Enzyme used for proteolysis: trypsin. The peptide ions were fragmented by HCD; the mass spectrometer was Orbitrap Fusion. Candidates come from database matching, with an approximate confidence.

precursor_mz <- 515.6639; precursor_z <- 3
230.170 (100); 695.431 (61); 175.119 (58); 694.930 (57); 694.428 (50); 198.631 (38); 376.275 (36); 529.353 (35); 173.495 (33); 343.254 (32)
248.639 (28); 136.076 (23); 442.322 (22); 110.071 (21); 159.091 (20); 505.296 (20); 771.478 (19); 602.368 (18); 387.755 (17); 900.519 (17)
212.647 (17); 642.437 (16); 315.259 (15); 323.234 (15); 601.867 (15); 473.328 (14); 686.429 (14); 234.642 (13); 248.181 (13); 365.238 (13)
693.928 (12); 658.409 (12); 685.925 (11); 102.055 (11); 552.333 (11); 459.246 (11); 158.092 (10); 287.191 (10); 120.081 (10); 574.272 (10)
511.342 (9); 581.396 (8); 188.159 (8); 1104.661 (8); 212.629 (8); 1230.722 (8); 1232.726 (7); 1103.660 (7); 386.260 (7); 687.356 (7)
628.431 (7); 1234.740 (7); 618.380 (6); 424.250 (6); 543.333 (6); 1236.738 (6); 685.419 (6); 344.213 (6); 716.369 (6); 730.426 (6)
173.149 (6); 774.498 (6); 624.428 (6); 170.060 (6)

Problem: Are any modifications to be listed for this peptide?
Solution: Yes. What should be reported: a TMT 6/10/11-plex tag on the N-terminus and a TMT 6/10/11-plex tag on K8.

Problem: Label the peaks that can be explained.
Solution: 102.055 [imm E]; 158.092 [y1-NH3]; 175.119 [y1]; 230.170 [intact tag]; 315.259 [a1]; 323.234 [y3++]; 343.254 [b1]; 387.755 [y4++]; 442.322 [b2]; 511.342 [b3-H2O]; 529.353 [b3]; 543.333 [y7-H2O++]; 552.333 [y7++]; 601.867 [y8++]; 602.368 [y8++ M+1]; 624.428 [b4-H2O]; 628.431 [y3-NH3]; 642.437 [b4]; 771.478 [b5]; 774.498 [y4]; 900.519 [b6]; 1103.660 [y7]; 1104.661 [y7 M+1]

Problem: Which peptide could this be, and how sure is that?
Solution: [TMT6plex]-LVSLEELK[TMT6plex]R (99%)

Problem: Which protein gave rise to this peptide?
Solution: Desmoplakin (A0A480EUM4), residues 1085 to 1093 (not unique: other genes encoding it, 6).

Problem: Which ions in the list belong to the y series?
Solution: y1, y3, y4, y7 and y8.